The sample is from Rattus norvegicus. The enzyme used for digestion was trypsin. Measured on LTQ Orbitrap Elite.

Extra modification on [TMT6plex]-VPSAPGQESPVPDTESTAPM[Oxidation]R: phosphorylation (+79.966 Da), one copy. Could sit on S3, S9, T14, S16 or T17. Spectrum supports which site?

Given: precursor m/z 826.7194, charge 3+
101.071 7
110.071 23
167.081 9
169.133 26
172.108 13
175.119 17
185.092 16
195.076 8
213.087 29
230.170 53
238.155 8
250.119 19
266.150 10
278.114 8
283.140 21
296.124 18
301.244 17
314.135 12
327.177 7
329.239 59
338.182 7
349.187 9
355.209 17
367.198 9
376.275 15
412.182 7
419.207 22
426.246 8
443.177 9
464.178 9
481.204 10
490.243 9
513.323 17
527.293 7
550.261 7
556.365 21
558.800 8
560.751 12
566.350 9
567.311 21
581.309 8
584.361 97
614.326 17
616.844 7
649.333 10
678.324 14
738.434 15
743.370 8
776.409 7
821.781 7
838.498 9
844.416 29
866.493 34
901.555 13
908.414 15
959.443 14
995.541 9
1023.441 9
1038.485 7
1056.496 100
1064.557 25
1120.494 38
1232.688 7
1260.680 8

The location is S9: [TMT6plex]-VPSAPGQES[Phospho]PVPDTESTAPM[Oxidation]R. y10²⁺ at 560.751, y8 at 908.414 and y10 at 1120.494 can be matched with the modification on S9, but not with it on T14. For b3 at 513.323, b4 at 584.361 and b7 at 866.493, S9 gives a match and placement on S3 gives none. Fits S9, not S16: y6 at 678.324, y8 at 908.414 and y10 at 1120.494.

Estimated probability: 99%
What each peak is: 101.071 is immonium Q | 175.119 is y1 | 230.170 is cleaved tag | 283.140 is internal PGQ | 296.124 is internal PDT-H2O | 301.244 is a1 | 314.135 is internal PDT | 329.239 is b1 | 355.209 is y3-CH4SO | 412.182 is internal PGQE | 419.207 is y3 | 426.246 is y4-CH4SO | 443.177 is internal PDTE | 490.243 is y4 | 513.323 is b3 | 527.293 is y5-CH4SO | 556.365 is a4 | 560.751 is y10²⁺ | 566.350 is b4-H2O | 584.361 is b4 | 614.326 is y6-CH4SO | 678.324 is y6 | 738.434 is b6 | 743.370 is y7-CH4SO | 838.498 is a7 | 844.416 is y8-CH4SO | 866.493 is b7 | 908.414 is y8 | 959.443 is y9-CH4SO | 995.541 is b8 | 1023.441 is y9 | 1056.496 is y10-CH4SO | 1064.557 is b9-H3PO4 | 1120.494 is y10 | 1260.680 is b11-H3PO4